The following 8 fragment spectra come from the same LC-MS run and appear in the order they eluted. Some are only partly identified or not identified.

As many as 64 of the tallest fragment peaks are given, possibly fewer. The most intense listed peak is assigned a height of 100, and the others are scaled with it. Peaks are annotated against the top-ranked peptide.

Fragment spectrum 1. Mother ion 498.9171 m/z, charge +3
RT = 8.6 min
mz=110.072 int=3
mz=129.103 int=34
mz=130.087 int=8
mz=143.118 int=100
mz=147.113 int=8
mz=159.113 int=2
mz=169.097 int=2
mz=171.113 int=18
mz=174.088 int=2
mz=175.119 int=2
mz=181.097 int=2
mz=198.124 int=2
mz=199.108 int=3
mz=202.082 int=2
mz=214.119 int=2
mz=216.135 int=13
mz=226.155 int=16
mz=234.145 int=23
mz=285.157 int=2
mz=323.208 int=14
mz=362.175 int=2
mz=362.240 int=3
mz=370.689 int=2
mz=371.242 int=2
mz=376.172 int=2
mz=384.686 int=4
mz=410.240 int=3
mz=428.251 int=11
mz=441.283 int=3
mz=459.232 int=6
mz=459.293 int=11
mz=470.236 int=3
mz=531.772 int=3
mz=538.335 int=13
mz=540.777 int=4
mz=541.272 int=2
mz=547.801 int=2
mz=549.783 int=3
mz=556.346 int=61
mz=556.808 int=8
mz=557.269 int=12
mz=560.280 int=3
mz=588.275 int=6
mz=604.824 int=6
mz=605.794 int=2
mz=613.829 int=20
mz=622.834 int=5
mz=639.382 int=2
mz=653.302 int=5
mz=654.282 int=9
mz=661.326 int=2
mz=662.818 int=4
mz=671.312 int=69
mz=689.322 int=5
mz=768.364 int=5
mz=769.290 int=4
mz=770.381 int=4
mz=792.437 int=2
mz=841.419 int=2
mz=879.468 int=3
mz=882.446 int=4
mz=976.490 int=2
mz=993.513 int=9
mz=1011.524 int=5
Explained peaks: 147.113 = y1, 234.145 = y2, 362.240 = y3, 459.293 = y4, 556.346 = y5, 605.794 = y10 2+, 662.818 = y11 2+, 171.113 = b2, 285.157 = b3, 129.103 = y1-H2O, 130.087 = y1-NH3, 216.135 = y2-H2O, 441.283 = y4-H2O, 538.335 = y5-H2O, 639.382 = y6-H2O, 556.808 = y10-H3PO4 2+, 613.829 = y11-H3PO4 2+, 370.689 = b7-H3PO4 2+, 841.419 = b8-H3PO4, 143.118 = a2, 181.097 = internal-TP-H2O, 199.108 = internal-TP, 214.119 = internal-VN, 226.155 = internal-PK, 323.208 = internal-PPK, 410.240 = internal-PPKS
What it could be: {"AVNS(+79.97)TRETPPKSK": "45%", "AVNSTRET(+79.97)PPKSK": "45%", "AVNST(+79.97)RETPPKSK": "5%"}
Protein match: Heterochromatin protein 1-binding protein 3 (Hp1bp3, Q3TEA8)

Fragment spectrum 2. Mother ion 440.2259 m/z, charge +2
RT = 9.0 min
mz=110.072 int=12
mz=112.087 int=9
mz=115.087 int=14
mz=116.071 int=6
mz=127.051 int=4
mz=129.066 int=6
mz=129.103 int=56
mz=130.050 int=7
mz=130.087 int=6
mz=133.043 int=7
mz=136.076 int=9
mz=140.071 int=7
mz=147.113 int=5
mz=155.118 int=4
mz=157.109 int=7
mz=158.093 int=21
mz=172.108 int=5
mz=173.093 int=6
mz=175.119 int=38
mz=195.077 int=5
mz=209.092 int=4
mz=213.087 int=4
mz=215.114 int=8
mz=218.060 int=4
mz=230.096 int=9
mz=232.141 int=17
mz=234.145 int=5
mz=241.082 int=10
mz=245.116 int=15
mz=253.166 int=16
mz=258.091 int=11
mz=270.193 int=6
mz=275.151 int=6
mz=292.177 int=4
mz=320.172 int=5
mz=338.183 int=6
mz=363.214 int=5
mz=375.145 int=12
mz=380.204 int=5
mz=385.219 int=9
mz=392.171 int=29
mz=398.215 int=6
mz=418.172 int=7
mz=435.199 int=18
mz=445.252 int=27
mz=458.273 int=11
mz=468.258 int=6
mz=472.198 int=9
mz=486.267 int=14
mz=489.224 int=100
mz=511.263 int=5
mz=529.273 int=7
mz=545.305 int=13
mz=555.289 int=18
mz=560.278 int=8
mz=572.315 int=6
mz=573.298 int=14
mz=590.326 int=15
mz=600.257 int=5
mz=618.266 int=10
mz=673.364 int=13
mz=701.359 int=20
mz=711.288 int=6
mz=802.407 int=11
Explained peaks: 175.119 = y1, 232.141 = y2, 445.252 = y5, 560.278 = y6, 320.172 = b2, 435.199 = b3, 157.109 = y1-H2O, 158.093 = y1-NH3, 215.114 = y2-NH3, 418.172 = b3-NH3, 292.177 = a2, 112.087 = Imm-R-NH3, 136.076 = Imm-Y
What it could be: {"RYN(+0.98)GGVGR": "98%"}
Mods: deamidation on N3
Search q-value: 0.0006
Protein match: Large ribosomal subunit protein uL22 (Rpl17, Q9CPR4)

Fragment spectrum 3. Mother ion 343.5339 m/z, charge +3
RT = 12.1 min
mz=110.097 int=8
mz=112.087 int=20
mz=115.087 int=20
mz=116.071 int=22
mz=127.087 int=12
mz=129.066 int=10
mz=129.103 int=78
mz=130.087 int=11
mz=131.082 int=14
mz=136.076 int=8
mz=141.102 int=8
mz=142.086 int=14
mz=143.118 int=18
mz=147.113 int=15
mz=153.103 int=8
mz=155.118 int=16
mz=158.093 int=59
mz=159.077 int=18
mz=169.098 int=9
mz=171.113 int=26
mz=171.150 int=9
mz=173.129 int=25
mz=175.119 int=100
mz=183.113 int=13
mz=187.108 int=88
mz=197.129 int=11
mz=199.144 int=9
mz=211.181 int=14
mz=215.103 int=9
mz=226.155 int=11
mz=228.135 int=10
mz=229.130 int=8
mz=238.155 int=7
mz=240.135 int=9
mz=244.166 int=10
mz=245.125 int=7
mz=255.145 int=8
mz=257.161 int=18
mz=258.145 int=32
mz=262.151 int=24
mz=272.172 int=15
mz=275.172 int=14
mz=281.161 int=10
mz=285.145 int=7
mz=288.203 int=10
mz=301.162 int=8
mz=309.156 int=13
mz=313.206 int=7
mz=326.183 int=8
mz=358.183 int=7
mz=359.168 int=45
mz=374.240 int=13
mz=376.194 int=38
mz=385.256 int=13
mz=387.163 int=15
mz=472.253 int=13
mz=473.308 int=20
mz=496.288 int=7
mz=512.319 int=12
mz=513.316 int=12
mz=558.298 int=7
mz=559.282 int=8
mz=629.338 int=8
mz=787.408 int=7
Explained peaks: 175.119 = y1, 262.151 = y2, 376.194 = y3, 558.298 = y5, 629.338 = y6, 787.408 = y8, 158.093 = y1-NH3, 245.125 = y2-NH3, 358.183 = y3-H2O, 359.168 = y3-NH3, 472.253 = y4-NH3, 112.087 = Imm-R-NH3
What it could be: {"LKSAAS(-18.01)LNSR": "70%", "LKS(-18.01)AASLNSR": "20%"}
Protein match: Serine protease 1 (PRSS1, P00760)

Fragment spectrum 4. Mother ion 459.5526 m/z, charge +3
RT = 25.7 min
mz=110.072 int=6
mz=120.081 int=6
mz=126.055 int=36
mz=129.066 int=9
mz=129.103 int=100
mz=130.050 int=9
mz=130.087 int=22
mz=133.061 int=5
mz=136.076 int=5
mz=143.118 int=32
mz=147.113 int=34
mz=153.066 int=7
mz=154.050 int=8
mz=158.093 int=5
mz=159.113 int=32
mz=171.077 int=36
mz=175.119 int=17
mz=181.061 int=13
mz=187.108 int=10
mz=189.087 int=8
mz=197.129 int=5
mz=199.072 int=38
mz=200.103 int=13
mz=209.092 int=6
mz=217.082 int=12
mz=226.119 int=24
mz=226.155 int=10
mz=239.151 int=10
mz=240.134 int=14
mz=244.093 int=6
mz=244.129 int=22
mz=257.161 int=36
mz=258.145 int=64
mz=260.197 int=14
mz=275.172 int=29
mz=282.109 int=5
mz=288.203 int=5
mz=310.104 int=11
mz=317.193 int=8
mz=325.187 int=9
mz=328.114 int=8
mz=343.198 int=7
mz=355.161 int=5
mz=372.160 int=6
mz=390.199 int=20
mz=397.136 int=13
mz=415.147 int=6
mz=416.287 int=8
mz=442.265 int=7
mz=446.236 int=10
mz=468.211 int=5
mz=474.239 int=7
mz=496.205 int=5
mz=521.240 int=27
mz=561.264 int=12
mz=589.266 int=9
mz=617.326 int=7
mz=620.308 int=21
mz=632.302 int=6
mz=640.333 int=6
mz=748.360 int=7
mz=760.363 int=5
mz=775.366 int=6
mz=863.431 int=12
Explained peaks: 147.113 = y1, 275.172 = y2, 390.199 = y3, 521.240 = y4, 620.308 = y5, 863.431 = y7, 217.082 = b2, 328.114 = b3, 415.147 = b4, 129.103 = y1-H2O, 130.087 = y1-NH3, 257.161 = y2-H2O, 258.145 = y2-NH3, 199.072 = b2-H2O, 310.104 = b3-H2O, 397.136 = b4-H2O, 496.205 = b5-H2O, 189.087 = a2, 343.198 = internal-VDK, 442.265 = internal-VDKV, 474.239 = internal-DKVM
What it could be: {"ESE(-18.01)SVDKVMDQK": "30%", "ES(-18.01)ESVDKVMDQK": "30%", "E(-18.01)SESVDKVMDQK": "15%", "ESES(-18.01)VDKVMDQK": "10%"}
Protein match: Heterogeneous nuclear ribonucleoprotein D0 (Hnrnpd, Q60668)

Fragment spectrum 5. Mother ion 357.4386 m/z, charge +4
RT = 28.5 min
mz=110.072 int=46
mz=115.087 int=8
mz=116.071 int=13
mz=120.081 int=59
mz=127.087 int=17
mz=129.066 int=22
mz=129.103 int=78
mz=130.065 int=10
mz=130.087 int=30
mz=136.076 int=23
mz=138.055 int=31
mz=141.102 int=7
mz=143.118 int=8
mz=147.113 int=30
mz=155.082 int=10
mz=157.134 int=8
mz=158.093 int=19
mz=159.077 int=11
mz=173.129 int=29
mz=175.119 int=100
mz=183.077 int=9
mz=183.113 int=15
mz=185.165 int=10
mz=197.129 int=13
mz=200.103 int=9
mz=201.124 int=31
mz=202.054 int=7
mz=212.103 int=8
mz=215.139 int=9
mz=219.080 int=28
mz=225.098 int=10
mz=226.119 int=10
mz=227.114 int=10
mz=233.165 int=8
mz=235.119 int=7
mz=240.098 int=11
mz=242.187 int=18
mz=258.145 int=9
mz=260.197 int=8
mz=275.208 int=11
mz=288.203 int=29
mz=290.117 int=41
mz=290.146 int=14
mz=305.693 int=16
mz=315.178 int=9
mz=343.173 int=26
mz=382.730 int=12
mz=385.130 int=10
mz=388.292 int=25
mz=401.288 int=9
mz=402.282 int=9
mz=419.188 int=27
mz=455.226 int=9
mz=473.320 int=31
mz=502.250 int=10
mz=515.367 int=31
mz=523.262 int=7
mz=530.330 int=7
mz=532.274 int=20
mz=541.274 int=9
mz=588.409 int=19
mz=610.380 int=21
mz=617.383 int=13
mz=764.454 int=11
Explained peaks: 175.119 = y1, 288.203 = y2, 473.320 = y3, 610.380 = y4, 305.693 = y4 2+, 764.454 = y6, 382.730 = y6 2+, 219.080 = b2, 290.117 = b3, 158.093 = y1-NH3, 155.082 = b2-CH4SO, 226.119 = b3-CH4SO, 110.072 = Imm-H
What it could be: {"AM(+15.99)AMELGPHK(+57.02)IR": "70%"}

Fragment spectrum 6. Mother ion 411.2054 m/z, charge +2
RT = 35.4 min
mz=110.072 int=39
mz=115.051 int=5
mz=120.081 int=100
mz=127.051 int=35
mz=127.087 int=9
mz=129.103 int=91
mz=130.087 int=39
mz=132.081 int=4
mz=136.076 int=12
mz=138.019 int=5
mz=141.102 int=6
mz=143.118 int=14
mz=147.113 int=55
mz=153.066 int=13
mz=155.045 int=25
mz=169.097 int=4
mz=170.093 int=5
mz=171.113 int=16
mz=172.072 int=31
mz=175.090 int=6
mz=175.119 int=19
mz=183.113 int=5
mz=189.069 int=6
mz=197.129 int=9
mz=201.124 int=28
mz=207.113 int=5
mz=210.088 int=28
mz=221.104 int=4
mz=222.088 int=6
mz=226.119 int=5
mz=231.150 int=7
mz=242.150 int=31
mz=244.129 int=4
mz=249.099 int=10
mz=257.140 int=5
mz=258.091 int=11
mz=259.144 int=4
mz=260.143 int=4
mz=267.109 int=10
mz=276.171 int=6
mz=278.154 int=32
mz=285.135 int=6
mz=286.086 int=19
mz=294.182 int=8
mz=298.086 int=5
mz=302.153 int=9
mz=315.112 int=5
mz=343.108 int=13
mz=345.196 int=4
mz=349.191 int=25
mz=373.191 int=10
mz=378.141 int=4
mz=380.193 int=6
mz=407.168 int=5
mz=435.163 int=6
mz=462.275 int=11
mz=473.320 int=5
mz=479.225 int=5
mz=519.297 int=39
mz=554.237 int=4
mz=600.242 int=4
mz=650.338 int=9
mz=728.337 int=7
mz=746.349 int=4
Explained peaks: 147.113 = y1, 278.154 = y2, 349.191 = y3, 462.275 = y4, 519.297 = y5, 650.338 = y6, 172.072 = b2, 129.103 = y1-H2O, 130.087 = y1-NH3, 260.143 = y2-H2O, 155.045 = b2-NH3, 286.086 = b3-NH3, 343.108 = b4-NH3, 242.150 = internal-GLA, 302.153 = internal-MGL, 373.191 = internal-MGLA
What it could be: {"GNMGLAMK": "99%"}
Mods: none
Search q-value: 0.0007
Protein match: Sterol carrier protein 2 (Scp2, P32020)
Specificity: one end was not made by the enzyme

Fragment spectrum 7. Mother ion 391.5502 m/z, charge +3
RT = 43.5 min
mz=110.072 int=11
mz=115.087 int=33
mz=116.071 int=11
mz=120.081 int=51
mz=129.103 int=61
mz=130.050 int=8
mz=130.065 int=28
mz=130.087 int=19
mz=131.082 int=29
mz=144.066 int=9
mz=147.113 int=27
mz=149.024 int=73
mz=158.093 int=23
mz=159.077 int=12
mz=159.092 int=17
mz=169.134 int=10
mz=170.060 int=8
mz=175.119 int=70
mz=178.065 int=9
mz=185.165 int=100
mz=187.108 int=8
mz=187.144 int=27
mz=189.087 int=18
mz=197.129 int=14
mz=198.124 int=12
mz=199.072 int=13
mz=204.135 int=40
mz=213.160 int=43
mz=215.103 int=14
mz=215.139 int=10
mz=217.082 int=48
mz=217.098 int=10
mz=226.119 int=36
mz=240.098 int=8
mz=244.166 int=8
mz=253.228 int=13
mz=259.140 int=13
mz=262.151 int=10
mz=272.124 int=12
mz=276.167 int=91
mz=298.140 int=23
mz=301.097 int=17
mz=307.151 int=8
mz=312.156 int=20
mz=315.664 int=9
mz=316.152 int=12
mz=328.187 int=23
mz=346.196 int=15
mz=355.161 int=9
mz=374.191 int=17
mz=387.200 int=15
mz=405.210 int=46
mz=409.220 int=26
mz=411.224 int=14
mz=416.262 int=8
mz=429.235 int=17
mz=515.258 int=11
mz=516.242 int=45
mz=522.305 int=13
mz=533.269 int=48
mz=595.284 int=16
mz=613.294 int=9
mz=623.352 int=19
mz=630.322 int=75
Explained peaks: 175.119 = y1, 276.167 = y2, 405.210 = y3, 533.269 = y4, 630.322 = y5, 315.664 = y5 2+, 213.160 = b2, 328.187 = b3, 429.235 = b4, 158.093 = y1-NH3, 259.140 = y2-NH3, 387.200 = y3-H2O, 515.258 = y4-H2O, 516.242 = y4-NH3, 613.294 = y5-NH3, 307.151 = y5-NH3 2+, 411.224 = b4-H2O, 185.165 = a2, 187.108 = internal-VD-CO, 187.144 = internal-TL-CO, 189.087 = internal-DT-CO, 197.129 = internal-TL-H2O, 198.124 = internal-PQ-CO, 199.072 = internal-DT-H2O, 215.103 = internal-VD, 215.139 = internal-TL, 217.082 = internal-DT, 226.119 = internal-PQ, 298.140 = internal-VDT-H2O, 316.152 = internal-VDT, 355.161 = internal-PQE
What it could be: {"LVDTLPQETR via the M+1 peak": "99%"}
Mods: none
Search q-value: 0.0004
Protein match: Uteroglobin (Scgb1a1, Q06318)

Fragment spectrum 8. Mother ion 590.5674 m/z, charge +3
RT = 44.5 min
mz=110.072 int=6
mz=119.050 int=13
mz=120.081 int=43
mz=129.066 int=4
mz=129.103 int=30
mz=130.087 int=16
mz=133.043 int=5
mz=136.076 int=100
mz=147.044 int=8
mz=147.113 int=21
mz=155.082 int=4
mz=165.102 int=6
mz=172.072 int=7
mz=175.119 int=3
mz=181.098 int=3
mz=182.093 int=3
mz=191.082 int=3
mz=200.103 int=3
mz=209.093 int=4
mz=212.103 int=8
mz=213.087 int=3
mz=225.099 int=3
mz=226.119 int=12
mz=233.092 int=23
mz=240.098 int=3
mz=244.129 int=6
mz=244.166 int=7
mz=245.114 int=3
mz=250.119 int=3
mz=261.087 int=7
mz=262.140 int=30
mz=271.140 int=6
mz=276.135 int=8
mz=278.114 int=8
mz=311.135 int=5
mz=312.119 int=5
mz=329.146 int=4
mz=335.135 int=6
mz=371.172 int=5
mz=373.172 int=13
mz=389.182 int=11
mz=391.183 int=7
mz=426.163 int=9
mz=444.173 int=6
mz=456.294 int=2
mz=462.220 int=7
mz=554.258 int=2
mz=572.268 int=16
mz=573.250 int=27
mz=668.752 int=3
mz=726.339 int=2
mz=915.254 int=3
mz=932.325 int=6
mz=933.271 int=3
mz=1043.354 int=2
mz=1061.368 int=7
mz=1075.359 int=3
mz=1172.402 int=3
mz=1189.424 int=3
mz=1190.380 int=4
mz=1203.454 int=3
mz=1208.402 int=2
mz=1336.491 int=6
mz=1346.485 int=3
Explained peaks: 147.113 = y1, 262.140 = y2, 391.183 = y3, 462.220 = y4, 1061.368 = y8, 1189.424 = y9, 1336.491 = y10, 668.752 = y10 2+, 278.114 = b2, 335.135 = b3, 129.103 = y1-H2O, 130.087 = y1-NH3, 244.129 = y2-H2O, 245.114 = y2-NH3, 373.172 = y3-H2O, 572.268 = y5-H2O, 573.250 = y5-NH3, 1043.354 = y8-H2O, 1172.402 = y9-NH3, 261.087 = b2-NH3, 250.119 = a2, 172.072 = internal-NG, 200.103 = internal-QA, 271.140 = internal-NGV, 276.135 = internal-FQ, 311.135 = internal-QAE-H2O, 329.146 = internal-QAE, 444.173 = internal-QAED, 120.081 = Imm-F, 133.043 = Imm-C(cam), 136.076 = Imm-Y
What it could be: {"YNGVFQEC(+57.02)C(+57.02)QAEDK, carrying a sodium ion in place of a proton (+21.982 Da) at an undetermined site": "90%"}
Protein match: Albumin (ALB, P02769)

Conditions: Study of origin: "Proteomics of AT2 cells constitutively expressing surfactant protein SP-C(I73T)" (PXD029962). The sample is from Mus musculus. The sample: strain: C57BL/6J; material: isolated lung alveolar type 2 cells; genotype: Sftpc I73T knock-in with Emc3 deletion in AT2 cells (I73T/CreERT;Emc3 flox/flox). The digest was prepared with trypsin. Note that the data were acquired on Q Exactive HF with HCD fragmentation.